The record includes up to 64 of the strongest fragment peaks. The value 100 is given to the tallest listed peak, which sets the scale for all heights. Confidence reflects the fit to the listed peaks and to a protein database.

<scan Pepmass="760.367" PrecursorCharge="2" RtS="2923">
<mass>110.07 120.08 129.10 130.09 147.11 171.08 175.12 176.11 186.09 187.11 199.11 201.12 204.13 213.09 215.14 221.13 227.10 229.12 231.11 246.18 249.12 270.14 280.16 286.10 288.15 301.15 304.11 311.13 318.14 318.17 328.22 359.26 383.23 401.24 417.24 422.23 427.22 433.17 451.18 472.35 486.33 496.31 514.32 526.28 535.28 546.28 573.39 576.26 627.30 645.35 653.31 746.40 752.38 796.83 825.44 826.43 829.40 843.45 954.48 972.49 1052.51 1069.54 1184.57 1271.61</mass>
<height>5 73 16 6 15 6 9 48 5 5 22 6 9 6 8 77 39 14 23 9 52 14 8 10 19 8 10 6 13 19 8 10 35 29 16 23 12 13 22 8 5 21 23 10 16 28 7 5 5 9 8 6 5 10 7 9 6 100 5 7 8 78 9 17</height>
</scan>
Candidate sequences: {"FTSDPEPTVEVNGK": "99%"}
PTMs: none
Backbone bonds with an ion: 12 of 13
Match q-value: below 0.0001
Marked peaks: 120.08 imm. F, 129.10 y1-H2O, 130.09 y1-NH3, 147.11 y1, 187.11 y2-NH3, 199.11 PT internal, 201.12 TV internal, 204.13 y2, 213.09 DP internal, 221.13 a2, 227.10 PE internal, 229.12 VE internal, 231.11 b2-H2O, 249.12 b2, 286.10 TSD-H2O internal, 301.15 y3-NH3, 304.11 TSD internal, 318.14 b3-H2O, 318.17 y3, 417.24 y4, 422.23 y8++, 427.22 EPTV internal, 433.17 b4-H2O, 451.18 b4, 526.28 PTVEV internal, 535.28 y10++, 546.28 y5, 627.30 y12-H2O++, 645.35 y6, 653.31 PEPTVE internal, 746.40 y7, 825.44 y8-H2O, 826.43 y8-NH3, 843.45 y8, 954.48 y9-H2O, 972.49 y9, 1052.51 y10-NH3, 1069.54 y10, 1184.57 y11, 1271.61 y12

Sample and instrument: Sample: Sparus aurata. Recorded for this sample: material: skin mucus; treatment: hypoxia. The proteins were cleaved with trypsin. The measurements were made on Q Exactive.